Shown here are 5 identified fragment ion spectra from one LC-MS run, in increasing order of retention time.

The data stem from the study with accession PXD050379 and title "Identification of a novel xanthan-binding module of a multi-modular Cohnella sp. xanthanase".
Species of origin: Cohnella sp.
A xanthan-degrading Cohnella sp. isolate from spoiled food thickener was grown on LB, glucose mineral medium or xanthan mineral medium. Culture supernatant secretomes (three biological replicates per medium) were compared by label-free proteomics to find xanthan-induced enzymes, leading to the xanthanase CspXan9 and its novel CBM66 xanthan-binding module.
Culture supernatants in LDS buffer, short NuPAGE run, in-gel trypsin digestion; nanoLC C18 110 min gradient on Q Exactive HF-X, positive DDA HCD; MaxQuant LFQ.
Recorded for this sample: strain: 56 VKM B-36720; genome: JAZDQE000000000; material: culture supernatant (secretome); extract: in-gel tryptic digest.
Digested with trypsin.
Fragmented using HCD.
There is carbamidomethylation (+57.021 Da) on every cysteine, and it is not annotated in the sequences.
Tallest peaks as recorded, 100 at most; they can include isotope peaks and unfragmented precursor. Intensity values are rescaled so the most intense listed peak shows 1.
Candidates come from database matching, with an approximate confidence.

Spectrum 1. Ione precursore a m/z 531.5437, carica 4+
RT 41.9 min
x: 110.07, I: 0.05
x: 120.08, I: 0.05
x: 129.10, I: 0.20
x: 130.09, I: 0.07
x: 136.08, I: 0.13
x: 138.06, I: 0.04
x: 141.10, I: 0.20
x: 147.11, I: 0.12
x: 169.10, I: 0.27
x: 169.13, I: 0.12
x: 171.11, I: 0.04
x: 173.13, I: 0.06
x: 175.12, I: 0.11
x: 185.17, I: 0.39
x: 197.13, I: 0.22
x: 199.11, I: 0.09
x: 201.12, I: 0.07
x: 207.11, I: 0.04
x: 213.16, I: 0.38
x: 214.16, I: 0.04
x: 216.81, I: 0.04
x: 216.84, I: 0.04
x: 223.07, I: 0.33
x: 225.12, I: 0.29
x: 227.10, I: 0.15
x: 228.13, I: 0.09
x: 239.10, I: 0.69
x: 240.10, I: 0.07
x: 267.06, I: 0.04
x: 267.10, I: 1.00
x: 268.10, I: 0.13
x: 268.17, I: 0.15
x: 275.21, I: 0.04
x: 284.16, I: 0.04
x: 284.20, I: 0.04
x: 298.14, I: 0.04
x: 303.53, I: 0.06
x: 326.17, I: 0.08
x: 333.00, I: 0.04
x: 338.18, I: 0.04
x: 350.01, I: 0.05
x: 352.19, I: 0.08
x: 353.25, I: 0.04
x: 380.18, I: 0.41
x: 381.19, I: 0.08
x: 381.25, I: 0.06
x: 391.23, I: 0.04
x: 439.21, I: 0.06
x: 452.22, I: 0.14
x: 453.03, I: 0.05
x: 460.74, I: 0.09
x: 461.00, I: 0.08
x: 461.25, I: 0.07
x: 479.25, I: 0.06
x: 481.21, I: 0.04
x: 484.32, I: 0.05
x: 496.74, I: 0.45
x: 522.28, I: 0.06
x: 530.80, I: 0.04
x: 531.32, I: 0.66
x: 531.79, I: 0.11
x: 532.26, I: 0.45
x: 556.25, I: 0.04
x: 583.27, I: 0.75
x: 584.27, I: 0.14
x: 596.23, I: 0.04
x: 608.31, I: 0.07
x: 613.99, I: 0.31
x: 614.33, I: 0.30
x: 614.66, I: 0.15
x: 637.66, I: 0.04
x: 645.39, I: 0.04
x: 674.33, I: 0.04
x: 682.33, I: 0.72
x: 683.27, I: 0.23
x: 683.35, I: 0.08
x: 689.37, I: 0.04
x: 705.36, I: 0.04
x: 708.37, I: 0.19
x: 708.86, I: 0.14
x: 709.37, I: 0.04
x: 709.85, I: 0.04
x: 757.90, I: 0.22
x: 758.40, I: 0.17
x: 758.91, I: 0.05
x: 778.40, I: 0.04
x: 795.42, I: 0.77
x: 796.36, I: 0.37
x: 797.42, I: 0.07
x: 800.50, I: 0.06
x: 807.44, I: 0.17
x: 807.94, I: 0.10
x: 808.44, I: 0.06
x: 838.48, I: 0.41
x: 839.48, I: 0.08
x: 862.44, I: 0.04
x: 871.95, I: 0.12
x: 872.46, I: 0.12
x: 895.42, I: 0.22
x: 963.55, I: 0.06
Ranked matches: {"VLAPEVVGEEHYAVAQGVKK": "99%"}
Monoisotopic mass: 2122.1423 Da
Peak assignments: immonium H (110.07), y1-H2O+ (129.10), y1-NH3+ (130.09), immonium Y (136.08), y1+ (147.11), a2+ (185.17), b2+ (213.16), b2+ isotope (214.16), y2+ (275.21), b3+ (284.20), a4+ (353.25), b4+ (381.25), y17++++ (460.74), y17++++ isotope (461.00), y17++++ 2nd isotope (461.25), y17+++ (613.99), y17+++ isotope (614.33), y17+++ 2nd isotope (614.66), y13++ (708.37), y13++ isotope (708.86), y13++ 2nd isotope (709.37), y14++ (757.90), y14++ isotope (758.40), y8+ (800.50), y15++ (807.44), y15++ isotope (807.94), y15++ 2nd isotope (808.44), y16++ (871.95), y16++ isotope (872.46), y9+ (963.55)

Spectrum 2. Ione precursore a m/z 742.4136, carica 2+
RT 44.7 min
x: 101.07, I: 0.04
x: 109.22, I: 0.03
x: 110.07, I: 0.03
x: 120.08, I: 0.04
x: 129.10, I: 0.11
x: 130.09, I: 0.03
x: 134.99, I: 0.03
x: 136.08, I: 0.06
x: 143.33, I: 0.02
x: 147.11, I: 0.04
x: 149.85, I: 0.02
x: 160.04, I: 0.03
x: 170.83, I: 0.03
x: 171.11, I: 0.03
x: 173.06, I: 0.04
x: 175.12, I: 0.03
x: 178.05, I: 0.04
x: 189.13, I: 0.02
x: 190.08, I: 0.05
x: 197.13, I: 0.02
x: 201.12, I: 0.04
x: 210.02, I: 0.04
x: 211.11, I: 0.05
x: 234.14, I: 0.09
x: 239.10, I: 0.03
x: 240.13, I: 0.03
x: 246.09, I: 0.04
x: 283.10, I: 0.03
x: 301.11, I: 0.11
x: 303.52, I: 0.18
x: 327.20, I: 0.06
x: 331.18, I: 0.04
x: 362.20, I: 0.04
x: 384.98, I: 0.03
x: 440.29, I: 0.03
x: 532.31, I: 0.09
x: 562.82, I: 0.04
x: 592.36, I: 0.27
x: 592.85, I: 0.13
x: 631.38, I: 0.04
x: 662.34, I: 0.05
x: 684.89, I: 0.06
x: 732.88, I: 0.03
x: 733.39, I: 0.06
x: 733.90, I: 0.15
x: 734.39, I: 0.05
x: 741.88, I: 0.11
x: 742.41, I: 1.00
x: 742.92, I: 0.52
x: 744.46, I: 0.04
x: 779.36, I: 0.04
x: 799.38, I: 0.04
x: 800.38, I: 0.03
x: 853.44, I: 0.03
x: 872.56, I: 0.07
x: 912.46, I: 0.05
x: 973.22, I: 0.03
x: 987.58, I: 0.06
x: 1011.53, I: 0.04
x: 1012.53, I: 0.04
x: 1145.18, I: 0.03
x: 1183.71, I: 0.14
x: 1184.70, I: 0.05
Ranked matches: {"DGQPVDKLVGLQSK": "99%"}
Monoisotopic mass: 1482.8042 Da
Peak assignments: immonium Q (101.07), y1-H2O+ (129.10), y1-NH3+ (130.09), y1+ (147.11), internal GL (171.11), b2+ (173.06), internal PV (197.13), y2+ (234.14), b3-H2O+ (283.10), b3+ (301.11), y3+ (362.20), y5+ (532.31), y11++ (592.36), y11++ isotope (592.85), y6+ (631.38), y13++ (684.89), prec-NH3++ (733.90), prec++ (742.41), prec++ isotope (742.92), y7+ (744.46), b8+ (853.44), y8+ (872.56), y9+ (987.58), y11+ (1183.71)

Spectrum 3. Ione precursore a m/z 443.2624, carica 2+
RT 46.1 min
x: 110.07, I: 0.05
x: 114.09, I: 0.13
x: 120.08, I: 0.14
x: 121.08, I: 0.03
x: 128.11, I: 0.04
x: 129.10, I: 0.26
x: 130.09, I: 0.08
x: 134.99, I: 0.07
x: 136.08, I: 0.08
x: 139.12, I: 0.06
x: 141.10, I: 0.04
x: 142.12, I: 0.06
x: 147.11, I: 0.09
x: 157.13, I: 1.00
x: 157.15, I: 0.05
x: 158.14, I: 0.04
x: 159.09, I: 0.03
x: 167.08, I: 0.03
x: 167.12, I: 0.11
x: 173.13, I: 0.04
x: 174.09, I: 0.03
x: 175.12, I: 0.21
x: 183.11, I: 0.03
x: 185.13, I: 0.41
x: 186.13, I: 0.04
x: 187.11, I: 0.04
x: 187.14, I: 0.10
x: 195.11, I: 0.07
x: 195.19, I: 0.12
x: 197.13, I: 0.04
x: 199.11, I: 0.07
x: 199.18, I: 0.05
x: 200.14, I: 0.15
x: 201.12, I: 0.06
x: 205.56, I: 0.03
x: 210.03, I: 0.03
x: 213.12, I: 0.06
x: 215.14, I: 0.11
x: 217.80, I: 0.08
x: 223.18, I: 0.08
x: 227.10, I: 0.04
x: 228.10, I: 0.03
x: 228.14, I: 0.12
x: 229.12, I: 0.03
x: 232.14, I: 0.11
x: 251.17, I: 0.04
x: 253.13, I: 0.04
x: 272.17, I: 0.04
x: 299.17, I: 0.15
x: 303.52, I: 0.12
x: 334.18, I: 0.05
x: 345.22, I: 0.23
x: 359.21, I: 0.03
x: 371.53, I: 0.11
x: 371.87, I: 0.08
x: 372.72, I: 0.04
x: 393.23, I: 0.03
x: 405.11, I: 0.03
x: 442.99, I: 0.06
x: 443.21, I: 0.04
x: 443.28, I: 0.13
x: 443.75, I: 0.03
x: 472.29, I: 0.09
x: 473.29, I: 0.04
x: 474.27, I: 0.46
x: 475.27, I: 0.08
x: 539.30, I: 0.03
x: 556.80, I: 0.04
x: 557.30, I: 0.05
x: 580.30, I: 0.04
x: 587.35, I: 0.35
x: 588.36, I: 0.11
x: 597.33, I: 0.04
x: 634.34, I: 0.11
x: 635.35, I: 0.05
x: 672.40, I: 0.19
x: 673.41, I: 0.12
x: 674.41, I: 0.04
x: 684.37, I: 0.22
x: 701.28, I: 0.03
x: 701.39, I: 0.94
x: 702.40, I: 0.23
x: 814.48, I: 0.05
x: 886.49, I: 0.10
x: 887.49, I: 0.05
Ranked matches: {"ALNLELGR": "99%"}
Monoisotopic mass: 884.5080 Da
Peak assignments: a2+ (157.13), a2+ isotope (158.14), b2-H2O+ (167.12), y1+ (175.12), b2+ (185.13), b2+ isotope (186.13), internal LN-CO (200.14), internal LN (228.14), y2+ (232.14), b3+ (299.17), y3+ (345.22), y4+ (474.27), y4+ isotope (475.27), y5+ (587.35), y5+ isotope (588.36), y6-NH3+ (684.37), y6+ (701.39), y6+ isotope (702.40), y7+ (814.48)

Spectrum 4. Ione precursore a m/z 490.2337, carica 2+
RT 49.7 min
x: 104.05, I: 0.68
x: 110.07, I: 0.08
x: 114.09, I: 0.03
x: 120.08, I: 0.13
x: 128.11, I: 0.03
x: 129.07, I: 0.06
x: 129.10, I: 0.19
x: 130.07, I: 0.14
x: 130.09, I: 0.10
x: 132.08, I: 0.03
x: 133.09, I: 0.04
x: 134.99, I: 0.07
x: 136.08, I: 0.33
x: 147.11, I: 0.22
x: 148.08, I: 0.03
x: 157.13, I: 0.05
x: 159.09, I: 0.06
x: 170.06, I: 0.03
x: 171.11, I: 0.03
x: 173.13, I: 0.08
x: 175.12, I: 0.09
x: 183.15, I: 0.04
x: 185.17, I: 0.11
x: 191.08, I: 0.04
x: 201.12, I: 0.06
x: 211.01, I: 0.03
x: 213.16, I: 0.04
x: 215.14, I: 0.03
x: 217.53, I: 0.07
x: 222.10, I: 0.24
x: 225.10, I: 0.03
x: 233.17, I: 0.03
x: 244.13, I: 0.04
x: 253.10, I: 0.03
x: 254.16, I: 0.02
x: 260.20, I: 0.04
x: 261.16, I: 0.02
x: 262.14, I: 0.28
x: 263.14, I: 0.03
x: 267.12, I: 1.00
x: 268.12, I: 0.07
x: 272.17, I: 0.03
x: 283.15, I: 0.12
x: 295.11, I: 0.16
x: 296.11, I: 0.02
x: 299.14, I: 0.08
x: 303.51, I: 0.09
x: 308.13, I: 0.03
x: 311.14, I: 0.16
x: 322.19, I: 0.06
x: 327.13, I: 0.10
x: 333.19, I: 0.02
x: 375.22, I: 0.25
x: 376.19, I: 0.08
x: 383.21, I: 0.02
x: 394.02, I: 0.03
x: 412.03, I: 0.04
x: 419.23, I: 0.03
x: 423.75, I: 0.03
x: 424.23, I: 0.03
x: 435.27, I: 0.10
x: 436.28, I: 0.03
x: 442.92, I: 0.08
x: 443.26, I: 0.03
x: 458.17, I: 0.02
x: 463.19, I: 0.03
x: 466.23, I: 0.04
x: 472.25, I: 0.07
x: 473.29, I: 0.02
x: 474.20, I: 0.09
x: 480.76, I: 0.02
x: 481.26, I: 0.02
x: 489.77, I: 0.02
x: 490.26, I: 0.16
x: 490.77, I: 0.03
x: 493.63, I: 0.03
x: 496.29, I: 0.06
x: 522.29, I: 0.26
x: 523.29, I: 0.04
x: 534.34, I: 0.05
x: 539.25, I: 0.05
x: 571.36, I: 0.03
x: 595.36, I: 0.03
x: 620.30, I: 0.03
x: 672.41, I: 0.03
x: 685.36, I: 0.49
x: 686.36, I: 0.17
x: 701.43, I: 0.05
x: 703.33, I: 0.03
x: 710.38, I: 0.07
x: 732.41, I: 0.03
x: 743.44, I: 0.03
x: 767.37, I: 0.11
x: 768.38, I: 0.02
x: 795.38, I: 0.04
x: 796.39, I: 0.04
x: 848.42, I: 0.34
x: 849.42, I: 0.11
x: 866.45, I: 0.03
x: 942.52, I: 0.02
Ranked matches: {"MYYFLDK": "99%"}
Monoisotopic mass: 978.4521 Da
Peak assignments: immonium M (104.05), immonium F (120.08), y1-H2O+ (129.10), y1-NH3+ (130.09), immonium Y (136.08), y1+ (147.11), internal FL-CO (233.17), y2-H2O+ (244.13), internal FL (261.16), y2+ (262.14), y2+ isotope (263.14), a2+ (267.12), a2+ isotope (268.12), internal YF-CO (283.15), b2+ (295.11), b2+ isotope (296.11), internal YY-CO (299.14), internal YF (311.14), internal YY (327.13), y3+ (375.22), internal FLD (376.19), internal YFL (424.23), b3+ (458.17), internal YYF (474.20), y4+ (522.29), y4+ isotope (523.29), internal YFLD (539.25), y5+ (685.36), y5+ isotope (686.36), y6+ (848.42), y6+ isotope (849.42)

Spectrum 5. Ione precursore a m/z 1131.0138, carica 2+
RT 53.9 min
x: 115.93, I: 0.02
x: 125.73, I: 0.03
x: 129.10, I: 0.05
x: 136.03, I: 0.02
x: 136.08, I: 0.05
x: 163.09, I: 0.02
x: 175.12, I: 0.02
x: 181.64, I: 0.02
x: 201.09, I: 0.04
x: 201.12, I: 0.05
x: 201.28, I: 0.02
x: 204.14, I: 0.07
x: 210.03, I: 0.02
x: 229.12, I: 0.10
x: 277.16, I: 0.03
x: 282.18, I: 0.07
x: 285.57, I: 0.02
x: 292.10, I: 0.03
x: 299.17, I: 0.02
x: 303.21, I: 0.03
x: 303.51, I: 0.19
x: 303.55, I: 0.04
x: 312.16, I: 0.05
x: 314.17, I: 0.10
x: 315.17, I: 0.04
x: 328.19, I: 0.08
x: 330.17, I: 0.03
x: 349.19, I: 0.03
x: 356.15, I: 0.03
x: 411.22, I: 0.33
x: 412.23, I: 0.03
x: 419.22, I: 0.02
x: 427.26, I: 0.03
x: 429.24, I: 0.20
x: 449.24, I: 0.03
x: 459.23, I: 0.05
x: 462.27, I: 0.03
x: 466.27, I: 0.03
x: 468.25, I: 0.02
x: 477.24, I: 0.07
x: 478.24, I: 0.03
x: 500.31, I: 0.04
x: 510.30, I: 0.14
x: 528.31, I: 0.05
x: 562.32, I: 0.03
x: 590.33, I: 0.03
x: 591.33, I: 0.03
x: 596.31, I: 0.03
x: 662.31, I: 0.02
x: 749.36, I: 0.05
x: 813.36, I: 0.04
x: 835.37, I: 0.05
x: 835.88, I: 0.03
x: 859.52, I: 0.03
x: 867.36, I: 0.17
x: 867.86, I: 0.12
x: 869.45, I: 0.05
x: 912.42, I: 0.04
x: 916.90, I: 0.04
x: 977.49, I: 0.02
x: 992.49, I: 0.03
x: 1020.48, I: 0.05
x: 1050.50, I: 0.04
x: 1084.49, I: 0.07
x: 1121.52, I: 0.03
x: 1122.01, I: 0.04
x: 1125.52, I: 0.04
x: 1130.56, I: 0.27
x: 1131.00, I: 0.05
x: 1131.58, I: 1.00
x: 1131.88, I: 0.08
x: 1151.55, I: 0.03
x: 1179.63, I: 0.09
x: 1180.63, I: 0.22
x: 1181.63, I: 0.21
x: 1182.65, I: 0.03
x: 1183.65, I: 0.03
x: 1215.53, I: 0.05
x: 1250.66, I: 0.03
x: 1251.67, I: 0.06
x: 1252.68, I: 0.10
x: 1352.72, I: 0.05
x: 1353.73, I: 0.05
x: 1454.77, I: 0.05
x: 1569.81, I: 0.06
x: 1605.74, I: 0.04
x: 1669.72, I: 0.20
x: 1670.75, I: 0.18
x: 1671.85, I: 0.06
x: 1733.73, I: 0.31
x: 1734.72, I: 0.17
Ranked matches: {"VEVTVPEEYMGDVM(ox)GM(ox)LSSR": "99%"}
Monoisotopic mass: 2260.0062 Da
Peak assignments: immonium Y (136.08), y1+ (175.12), a2+ (201.12), b2+ (229.12), internal EVT-H2O (312.16), b3+ (328.19), internal EVT (330.17), y3+ (349.19), internal PEE (356.15), b4-H2O+ (411.22), b4-H2O+ isotope (412.23), b4+ (429.24), y4+ (462.27), a5+ (500.31), b5-H2O+ (510.30), b5+ (528.31), y7+ (813.36), y15-CH4SO++ (835.37), y15++ (867.36), y15++ isotope (867.86), y8+ (912.42), y16++ (916.90), y10-CH4SO+ (1020.48), y10+ (1084.49), y11+ (1215.53), y15-CH4SO+ (1669.72), y15+ (1733.73), y15+ isotope (1734.72)